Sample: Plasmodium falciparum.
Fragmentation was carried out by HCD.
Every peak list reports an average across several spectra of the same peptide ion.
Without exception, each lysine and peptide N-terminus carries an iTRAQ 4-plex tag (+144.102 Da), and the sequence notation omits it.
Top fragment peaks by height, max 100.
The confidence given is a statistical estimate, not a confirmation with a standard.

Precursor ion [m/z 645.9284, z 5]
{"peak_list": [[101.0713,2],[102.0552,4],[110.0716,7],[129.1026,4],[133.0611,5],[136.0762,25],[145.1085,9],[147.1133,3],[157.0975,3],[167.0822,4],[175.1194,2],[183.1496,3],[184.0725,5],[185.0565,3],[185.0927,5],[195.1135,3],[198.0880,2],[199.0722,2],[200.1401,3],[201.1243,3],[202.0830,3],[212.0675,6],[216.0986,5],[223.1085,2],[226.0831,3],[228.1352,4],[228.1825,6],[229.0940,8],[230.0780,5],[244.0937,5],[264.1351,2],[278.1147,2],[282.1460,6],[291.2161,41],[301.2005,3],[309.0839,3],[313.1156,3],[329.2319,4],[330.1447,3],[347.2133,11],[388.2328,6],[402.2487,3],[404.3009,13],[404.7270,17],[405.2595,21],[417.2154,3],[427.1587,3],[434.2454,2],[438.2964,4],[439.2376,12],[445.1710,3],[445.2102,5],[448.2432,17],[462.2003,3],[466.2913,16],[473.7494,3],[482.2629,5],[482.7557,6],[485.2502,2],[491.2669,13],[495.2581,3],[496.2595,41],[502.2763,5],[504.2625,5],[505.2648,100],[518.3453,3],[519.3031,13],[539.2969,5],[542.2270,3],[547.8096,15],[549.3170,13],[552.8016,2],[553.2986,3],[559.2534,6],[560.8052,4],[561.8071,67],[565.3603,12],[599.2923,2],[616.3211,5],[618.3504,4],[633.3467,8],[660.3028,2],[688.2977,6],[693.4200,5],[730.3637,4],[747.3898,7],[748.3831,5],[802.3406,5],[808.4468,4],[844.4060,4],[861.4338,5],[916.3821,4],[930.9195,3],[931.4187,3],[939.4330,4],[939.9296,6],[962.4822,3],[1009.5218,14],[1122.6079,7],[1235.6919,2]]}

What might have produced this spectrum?
AIHVQDSNLLLPPSYNENNTNNNNNK
How sure: 0.99

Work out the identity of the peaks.
immonium Q (101.0713) | immonium E (102.0552) | immonium H (110.0716) | immonium Y (136.0762) | whole tag (145.1085) | int(PS-CO) (157.0975) | int(PS-H2O) (167.0822) | int(SN-H2O) (184.0725) | int(PS) (185.0927) | int(PP) (195.1135) | int(NT-H2O) (198.0880) | int(VQ-CO) (200.1401) | int(SN) (202.0830) | int(NT) (216.0986) | int(VQ) (228.1352) | int(NN) (229.0940) | int(QD) (244.0937) | int(PPS-H2O) (264.1351) | int(YN) (278.1147) | int(PPS) (282.1460) | y1 (291.2161) | b2 (329.2319) | int(NNT) (330.1447) | b5 2+ (347.2133) | y2-NH3 (388.2328) | b6 2+ (404.7270) | y2 (405.2595) | a3 (438.2964) | b7-H2O 2+ (439.2376) | int(QDSN) (445.1710) | int(PPSY) (445.2102) | b7 2+ (448.2432) | int(PSYN) (462.2003) | b3 (466.2913) | b8-H2O 2+ (496.2595) | y3-NH3 (502.2763) | b8 2+ (505.2648) | y3 (519.3031) | b9-H2O 2+ (552.8016) | b9-NH3 2+ (553.2986) | int(PPSYN) (559.2534) | b9 2+ (561.8071) | b4 (565.3603) | y4-NH3 (616.3211) | b10 2+ (618.3504) | y4 (633.3467) | y10 2+ (660.3028) | int(PPSYNE) (688.2977) | b5 (693.4200) | y5-NH3 (730.3637) | y5 (747.3898) | y5 iso1 (748.3831) | b6 (808.4468) | y6-NH3 (844.4060) | y6 (861.4338) | y15-NH3 2+ (930.9195) | y15-NH3 2+ iso1 (931.4187) | y15 2+ (939.4330) | y15 2+ iso1 (939.9296) | y7 (962.4822) | b8 (1009.5218) | b9 (1122.6079) | b10 (1235.6919)